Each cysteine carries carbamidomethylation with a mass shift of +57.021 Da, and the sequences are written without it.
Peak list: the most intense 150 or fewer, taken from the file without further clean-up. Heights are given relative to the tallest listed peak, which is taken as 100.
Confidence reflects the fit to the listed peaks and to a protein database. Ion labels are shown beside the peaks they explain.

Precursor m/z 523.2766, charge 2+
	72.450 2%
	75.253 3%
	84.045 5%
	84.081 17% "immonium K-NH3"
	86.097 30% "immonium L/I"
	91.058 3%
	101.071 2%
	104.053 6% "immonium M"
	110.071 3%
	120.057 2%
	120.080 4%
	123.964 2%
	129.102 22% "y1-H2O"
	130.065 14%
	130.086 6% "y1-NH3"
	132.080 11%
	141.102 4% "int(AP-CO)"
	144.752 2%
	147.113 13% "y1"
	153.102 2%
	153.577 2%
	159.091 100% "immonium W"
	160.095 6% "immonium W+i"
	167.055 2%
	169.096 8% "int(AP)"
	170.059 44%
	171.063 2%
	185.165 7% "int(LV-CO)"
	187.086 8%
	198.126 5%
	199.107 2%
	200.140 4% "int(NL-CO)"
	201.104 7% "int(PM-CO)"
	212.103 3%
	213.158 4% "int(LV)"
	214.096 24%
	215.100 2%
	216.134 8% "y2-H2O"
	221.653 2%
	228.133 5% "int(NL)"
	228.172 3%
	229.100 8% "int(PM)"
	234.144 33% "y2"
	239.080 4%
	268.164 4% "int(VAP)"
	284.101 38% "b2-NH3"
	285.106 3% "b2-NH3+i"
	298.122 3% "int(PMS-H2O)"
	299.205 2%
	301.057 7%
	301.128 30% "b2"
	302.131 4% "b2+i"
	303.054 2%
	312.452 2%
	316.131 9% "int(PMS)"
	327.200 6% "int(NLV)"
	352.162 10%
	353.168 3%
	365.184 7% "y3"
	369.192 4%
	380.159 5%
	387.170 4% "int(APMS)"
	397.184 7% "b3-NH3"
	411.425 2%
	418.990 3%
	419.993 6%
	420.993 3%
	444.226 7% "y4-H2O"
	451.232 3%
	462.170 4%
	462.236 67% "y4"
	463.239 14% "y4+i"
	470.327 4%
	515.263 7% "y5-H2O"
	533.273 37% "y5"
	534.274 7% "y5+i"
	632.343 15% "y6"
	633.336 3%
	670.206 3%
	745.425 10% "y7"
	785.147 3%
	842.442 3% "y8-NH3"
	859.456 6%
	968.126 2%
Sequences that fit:
- WNLVAPMSK, 99%
Molecular formula: C48H76N12O12S; Calculated monoisotopic mass: 1044.5426 Da; Precursor mass error: -3.8 ppm; Protein match: Phospho-2-dehydro-3-deoxyheptonate aldolase (aroF, A0A0K2G860); Position in protein: 277-285; Species: Nitrospira moscoviensis; Neutral mass: 1044.539 Da

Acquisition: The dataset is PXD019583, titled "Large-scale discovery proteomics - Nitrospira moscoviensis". Sample from Nitrospira moscoviensis. Recorded for this sample: run type: fraction series; strain: M-1; genome: NZ_CP011801.1; material: cells; medium: NOB mineral salts medium with nitrite; setting: membrane bioreactor, steady state; extract: soluble protein fraction, high pH reversed-phase fractionated; fraction: high pH fraction 7. The proteins underwent trypsin digestion. Instrument of acquisition: Q Exactive.